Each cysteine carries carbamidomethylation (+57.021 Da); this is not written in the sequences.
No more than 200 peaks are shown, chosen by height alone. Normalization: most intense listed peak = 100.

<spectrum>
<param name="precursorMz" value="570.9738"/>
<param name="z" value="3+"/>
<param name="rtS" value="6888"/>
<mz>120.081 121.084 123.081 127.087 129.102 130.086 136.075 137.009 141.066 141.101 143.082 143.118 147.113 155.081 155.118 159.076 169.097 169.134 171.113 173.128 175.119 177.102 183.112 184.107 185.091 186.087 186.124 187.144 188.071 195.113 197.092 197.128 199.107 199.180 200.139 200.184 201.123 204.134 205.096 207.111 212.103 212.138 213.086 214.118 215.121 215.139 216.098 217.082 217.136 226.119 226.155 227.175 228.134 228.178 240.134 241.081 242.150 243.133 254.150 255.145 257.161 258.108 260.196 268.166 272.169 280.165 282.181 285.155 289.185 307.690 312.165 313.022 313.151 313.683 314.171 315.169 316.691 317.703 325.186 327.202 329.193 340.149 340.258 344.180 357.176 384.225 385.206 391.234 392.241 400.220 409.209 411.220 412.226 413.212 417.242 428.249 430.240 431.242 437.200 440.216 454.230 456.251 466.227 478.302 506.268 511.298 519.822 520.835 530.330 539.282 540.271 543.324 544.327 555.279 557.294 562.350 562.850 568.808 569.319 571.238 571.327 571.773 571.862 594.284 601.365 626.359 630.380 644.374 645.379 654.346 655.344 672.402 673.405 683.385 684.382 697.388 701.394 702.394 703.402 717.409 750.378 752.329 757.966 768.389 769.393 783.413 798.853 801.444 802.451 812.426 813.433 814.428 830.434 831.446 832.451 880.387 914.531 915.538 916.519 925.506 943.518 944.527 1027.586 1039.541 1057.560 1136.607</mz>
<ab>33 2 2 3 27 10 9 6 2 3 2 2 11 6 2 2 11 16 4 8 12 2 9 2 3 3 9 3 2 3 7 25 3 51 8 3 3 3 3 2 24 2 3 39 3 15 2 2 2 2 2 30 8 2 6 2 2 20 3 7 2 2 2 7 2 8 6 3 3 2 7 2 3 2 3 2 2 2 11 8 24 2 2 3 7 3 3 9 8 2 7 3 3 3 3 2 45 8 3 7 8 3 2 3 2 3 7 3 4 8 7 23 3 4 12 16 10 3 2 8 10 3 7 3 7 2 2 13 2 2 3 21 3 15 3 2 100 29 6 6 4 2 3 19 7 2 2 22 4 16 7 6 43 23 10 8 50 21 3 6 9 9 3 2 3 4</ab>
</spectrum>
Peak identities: 175.119 y1 +R, 272.169 y2 +P, 329.193 y3 +G, 430.240 y4 +T, 543.324 y5 +L, 644.374 y6 +T, 701.394 y7 +G, 830.434 y8 +E, 943.518 y9 +L, 1057.560 y10 +N, 214.118 b2 +VN, 327.202 b3 +I, 456.251 b4 +E, 557.294 b5 +T, 654.346 b6 +P, 768.389 b7 +N, 255.145 y2-NH3, 312.165 y3-NH3, 413.212 y4-NH3, 207.111 y4-NH3^2, 626.359 y6-H2O, 313.683 y6-H2O^2, 683.385 y7-H2O, 812.426 y8-H2O, 925.506 y9-H2O, 1039.541 y10-H2O, 1136.607 y11-H2O, 568.808 y11-H2O^2, 197.092 b2-NH3, 539.282 b5-H2O, 540.271 b5-NH3, 750.378 b7-H2O, 186.124 a2, 428.249 a4, 127.087 int(GP-CO), 141.066 int(GT-H2O), 155.081 int(GP), 159.076 int(GT), 171.113 int(TP-CO), 184.107 int(PN-CO), 187.144 int(TL-CO), 197.128 int(TL-H2O), 199.107 int(TP), 200.139 int(NI-CO), 212.103 int(PN), 215.139 int(TL), 228.134 int(NI), 243.133 int(IE), 313.151 int(TPN), 325.186 int(PNL), 344.180 int(IET), 357.176 int(NIE), 454.230 int(PNLE), 215.121 b2+i, 431.242 y4+i, 544.327 y5+i, 645.379 y6+i, 702.394 y7+i, 703.402 y7+2i, 769.393 b7+i, 813.433 y8-H2O+i, 944.527 y9+i
Best hit: VNIETPNLEGTLTGPR
Confidence: confident, 99%
Modified residues: none
Formula: C73H123N21O26
Monoisotopic mass: 1709.8948 Da
Share of listed intensity explained: 50%
Bond coverage: 14 of 15
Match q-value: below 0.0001
Species: Macaca mulatta
Precursor neutral mass: 1709.900 Da

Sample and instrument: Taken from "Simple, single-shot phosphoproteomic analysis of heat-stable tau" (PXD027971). Species listed for the study: Macaca mulatta and Rattus norvegicus. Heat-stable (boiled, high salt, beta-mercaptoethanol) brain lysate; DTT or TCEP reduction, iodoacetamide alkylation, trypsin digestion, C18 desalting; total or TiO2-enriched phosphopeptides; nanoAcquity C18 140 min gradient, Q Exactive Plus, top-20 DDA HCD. Sample conditions: material: dorsolateral prefrontal cortex; time: 19.5 years of age; age group: aged, low tau phosphorylation; extract: heat-stable fraction, total lysate (unenriched). The digesting enzyme was trypsin.